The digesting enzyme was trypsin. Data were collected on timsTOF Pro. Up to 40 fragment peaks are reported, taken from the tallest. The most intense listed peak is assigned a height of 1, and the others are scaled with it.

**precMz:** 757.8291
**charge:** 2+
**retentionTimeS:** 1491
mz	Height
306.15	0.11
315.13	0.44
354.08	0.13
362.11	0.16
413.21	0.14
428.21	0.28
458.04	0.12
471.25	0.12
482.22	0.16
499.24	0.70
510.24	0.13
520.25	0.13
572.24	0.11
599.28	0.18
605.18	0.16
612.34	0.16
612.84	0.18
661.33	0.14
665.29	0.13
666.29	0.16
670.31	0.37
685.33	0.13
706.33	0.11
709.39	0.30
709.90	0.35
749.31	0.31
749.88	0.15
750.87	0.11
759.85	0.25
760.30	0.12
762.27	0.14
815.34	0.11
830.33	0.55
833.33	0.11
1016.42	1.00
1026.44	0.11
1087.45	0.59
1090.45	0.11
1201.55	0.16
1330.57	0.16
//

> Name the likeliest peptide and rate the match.
#1 NAELAWC[+57.0215]QEEHK [secure]

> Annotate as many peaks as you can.
413.21 y(3)
670.31 y(5)
830.33 y(6)
1016.42 y(7)
1087.45 y(8)
665.29 y(10)++
315.13 b(3)
428.21 b(4)
499.24 b(5)
685.33 b(6)
482.22 b(5)-NH3
471.25 a(5)
749.31 parent-NH3++